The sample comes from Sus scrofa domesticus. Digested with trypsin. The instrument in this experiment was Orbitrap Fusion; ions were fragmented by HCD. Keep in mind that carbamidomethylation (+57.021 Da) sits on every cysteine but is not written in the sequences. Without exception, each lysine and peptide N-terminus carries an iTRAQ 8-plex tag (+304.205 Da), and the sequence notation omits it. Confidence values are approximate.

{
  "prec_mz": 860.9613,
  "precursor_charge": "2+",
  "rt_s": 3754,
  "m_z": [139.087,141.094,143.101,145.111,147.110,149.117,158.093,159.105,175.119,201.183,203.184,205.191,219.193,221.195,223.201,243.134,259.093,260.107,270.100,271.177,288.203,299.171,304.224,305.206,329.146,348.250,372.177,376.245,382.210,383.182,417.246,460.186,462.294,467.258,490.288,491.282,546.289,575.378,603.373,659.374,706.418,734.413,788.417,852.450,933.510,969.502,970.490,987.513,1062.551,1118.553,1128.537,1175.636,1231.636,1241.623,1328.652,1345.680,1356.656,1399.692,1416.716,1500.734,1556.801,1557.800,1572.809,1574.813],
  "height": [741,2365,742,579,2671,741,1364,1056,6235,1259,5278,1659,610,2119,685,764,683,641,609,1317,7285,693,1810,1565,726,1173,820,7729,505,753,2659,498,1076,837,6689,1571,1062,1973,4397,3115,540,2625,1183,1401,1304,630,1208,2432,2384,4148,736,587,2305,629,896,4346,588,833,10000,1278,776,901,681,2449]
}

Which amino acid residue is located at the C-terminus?
R, that is, arginine.

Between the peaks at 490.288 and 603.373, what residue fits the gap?
Gap: 113.085 | Match: leucine or isoleucine (L/I) | Residue mass: 113.084

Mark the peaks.
* 158.093 = y1-NH3
* 175.119 = y1
* 243.134 = EI internal
* 259.093 = EE internal
* 260.107 = MQ internal
* 271.177 = y2-NH3
* 288.203 = y2
* 329.146 = QAE internal
* 372.177 = EIE internal
* 417.246 = y3
* 460.186 = MQAE internal
* 462.294 = a2
* 490.288 = b2
* 546.289 = y4
* 575.378 = a3
* 603.373 = b3
* 659.374 = y5
* 706.418 = a4
* 734.413 = b4
* 788.417 = y6
* 852.450 = precursor-NH3^2+
* 933.510 = b6
* 969.502 = y8-H2O
* 970.490 = y8-NH3
* 987.513 = y8
* 1062.551 = b7
* 1118.553 = y9
* 1175.636 = b8
* 1231.636 = y10
* 1328.652 = y11-NH3
* 1345.680 = y11

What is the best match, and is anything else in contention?
ANLMQAEIEELR
Conf.: confident

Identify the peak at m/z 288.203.
At m/z 288.203 the ion is y2, which denotes the last 2 residues (LR), charge 1+.

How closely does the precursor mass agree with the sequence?
The calculated m/z equals 860.9639; accordingly, the error equals -3.0 ppm.

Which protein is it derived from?
Myosin-4 (MYH4, Q9TV62), residues 1680 to 1691; the same sequence is also encoded elsewhere (other genes: 7).

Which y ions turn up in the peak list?
y1, y2, y3, y4, y5, y6, y8, y9, y10 and y11.